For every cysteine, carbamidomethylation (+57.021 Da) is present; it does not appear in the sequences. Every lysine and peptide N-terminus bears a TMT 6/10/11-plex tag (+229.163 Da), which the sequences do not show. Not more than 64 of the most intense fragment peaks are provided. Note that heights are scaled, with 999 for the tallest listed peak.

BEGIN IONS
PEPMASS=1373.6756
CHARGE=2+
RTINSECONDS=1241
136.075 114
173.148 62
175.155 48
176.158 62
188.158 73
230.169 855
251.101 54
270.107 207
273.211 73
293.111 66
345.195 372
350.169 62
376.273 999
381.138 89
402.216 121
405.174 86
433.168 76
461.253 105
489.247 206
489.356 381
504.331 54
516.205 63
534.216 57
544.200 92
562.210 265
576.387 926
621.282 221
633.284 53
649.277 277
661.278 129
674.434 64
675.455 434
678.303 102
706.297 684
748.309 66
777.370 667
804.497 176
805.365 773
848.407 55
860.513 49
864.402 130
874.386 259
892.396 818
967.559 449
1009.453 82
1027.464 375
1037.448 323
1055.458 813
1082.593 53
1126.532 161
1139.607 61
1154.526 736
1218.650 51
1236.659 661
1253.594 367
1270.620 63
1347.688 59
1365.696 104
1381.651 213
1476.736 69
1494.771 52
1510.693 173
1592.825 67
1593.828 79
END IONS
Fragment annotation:
136.08  Y immonium
230.17  tag ion
251.10  internal-SY
270.11  internal-PGD
293.11  internal-YE
345.20  b1
350.17  internal-VSY
376.27  y1
402.22  b2
433.17  internal-PGDY
461.25  a3
489.25  b3
489.36  y2
562.21  internal-PGDYE
576.39  y3
621.28  a4
649.28  b4
661.28  internal-PGDYEV
675.46  y4
678.30  a5
706.30  b5
777.37  a6
804.50  y5
805.37  b6
864.40  a7
874.39  b7-H2O
892.40  b7
967.56  y6
1027.46  a8
1037.45  b8-H2O
1055.46  b8
1082.59  y7
1126.53  a9
1139.61  y8
1154.53  b9
1218.65  y9-H2O
1236.66  y9
1253.59  b10
1347.69  y10-H2O
1365.70  y10
1381.65  b11
1476.74  y11-NH3
1510.69  b12
1592.83  y12
1593.83  y12 13C
Potential peptides:
* DGSCGVSYVVQEPGDYEVSIK 99%
Modified residues: only the fixed ones
Chemical formula: C114[13C]8H190N26[15N]2O41S
Precursor mass error: -7.5 ppm
Explained intensity: 92%
Bonds covered: 20 of 20
Order not fixed by the main ion series: none

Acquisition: The protease used was trypsin. MS/MS fragmentation: HCD.